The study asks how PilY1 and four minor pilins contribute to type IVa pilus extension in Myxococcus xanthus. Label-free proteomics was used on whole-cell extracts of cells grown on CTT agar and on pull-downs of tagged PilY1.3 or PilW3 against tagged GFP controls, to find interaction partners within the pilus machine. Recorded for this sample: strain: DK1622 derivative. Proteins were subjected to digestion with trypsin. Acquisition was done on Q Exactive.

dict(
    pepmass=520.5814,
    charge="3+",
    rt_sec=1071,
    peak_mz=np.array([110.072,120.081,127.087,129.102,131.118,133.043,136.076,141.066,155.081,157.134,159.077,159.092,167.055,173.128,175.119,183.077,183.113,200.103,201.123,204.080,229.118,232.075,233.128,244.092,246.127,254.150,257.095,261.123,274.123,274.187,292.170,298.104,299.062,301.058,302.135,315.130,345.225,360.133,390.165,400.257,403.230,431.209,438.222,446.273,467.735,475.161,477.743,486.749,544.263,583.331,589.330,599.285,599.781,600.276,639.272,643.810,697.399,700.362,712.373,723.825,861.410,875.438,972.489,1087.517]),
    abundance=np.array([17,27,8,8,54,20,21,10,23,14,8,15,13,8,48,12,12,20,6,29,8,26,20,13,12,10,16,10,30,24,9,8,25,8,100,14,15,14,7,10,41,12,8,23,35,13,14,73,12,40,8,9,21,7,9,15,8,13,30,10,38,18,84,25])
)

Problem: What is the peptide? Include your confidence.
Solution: IC(+57.02)AQDPYEHTGLR - confident

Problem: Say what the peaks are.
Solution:
| m/z | ion |
|---|---|
| 972.489 | y(8) |
| 486.749 | y(8) 2+ |
| 175.119 | y(1) |
| 583.331 | y(5) |
| 712.373 | y(6) |
| 274.123 | b(2) |
| 204.080 | int. C(+57.02)A-CO |
| 232.075 | int. C(+57.02)A |
| 1087.517 | y(9) |
| 446.273 | y(4) |
| 599.781 | y(10)-NH3 2+ |
| 136.076 | immonium Y |
| 133.043 | immonium C(cam) |
| 200.103 | int. AQ |
| 233.128 | int. PY-CO |
| 875.438 | y(7) |
| 110.072 | immonium H |
| 345.225 | y(3) |
| 643.810 | y(11) 2+ |
| 477.743 | y(8)-H2O 2+ |
| 360.133 | int. C(+57.02)AQ |
| 315.130 | int. AQD |
| 244.092 | int. QD |
| 475.161 | int. C(+57.02)AQD |
| 246.127 | a(2) |
| 544.263 | y(9) 2+ |
| 723.825 | y(12) 2+ |
| 141.066 | int. TG-H2O |
| 261.123 | int. PY |
| 599.285 | y(10)-H2O 2+ |
| 292.170 | y(5) 2+ |
| 438.222 | y(7) 2+ |
| 159.077 | int. TG |
| 390.165 | int. PYE |